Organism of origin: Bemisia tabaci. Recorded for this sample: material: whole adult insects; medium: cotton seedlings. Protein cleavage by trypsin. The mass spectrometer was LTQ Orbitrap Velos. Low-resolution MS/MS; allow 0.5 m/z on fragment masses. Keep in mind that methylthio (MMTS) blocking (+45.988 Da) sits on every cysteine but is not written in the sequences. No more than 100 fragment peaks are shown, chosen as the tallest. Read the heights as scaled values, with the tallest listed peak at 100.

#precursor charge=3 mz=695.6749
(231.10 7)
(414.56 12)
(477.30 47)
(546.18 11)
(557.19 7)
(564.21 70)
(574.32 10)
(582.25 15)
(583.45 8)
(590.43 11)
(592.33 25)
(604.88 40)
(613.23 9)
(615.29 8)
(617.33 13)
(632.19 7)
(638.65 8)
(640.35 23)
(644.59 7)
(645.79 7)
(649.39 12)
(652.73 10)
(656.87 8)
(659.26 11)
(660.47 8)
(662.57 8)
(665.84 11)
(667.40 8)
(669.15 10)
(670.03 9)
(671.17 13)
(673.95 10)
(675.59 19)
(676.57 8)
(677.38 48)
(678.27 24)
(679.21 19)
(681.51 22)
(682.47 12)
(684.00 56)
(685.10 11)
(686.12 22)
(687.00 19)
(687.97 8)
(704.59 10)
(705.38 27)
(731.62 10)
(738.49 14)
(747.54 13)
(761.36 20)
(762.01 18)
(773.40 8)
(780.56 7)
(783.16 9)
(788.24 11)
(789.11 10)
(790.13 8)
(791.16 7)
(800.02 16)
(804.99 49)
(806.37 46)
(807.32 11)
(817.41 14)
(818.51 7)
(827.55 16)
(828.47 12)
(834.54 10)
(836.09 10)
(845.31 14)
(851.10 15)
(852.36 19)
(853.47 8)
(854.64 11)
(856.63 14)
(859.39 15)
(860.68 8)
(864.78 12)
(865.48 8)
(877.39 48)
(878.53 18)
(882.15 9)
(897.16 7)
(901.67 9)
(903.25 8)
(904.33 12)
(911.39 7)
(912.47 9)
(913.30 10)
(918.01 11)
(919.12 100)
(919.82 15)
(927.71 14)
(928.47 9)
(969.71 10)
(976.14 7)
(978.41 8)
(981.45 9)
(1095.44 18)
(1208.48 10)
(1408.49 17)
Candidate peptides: {"TEFDVLFENLAELSDNTK": 0.99}
Elemental formula: C92H141N21O34; Calculated mass: 2083.9950 Da; Precursor error: +3.8 ppm; Explained intensity: 44%; Cleavages seen: 11 of 17; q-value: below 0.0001; Protein: Endophilin-B1 (BEMITA_LOCUS12665, A0A9P0ALI5); Measured neutral mass: 2084.003 Da; Order taken from the database: T1-E2, D4-V5, L6-F7, D15-K18
Annotated peaks: b2 231.10, y4 477.30, y5-H2O 546.18, y5 564.21, b5 592.33, b10(2+) 604.88, y11(2+) 617.33, b11(2+) 640.35, y6 677.38, y6 13C 678.27, y13(2+) 747.54, b13(2+) 761.36, b14(2+) 804.99, y7 806.37, y7 13C 807.32, b7 852.36, b7 13C 853.47, y15(2+) 854.64, y8-H2O 859.39, y8 877.39, y8 13C 878.53, y16-H2O(2+) or b16(2+) 919.12, b8 981.45, b9 1095.44, b10 1208.48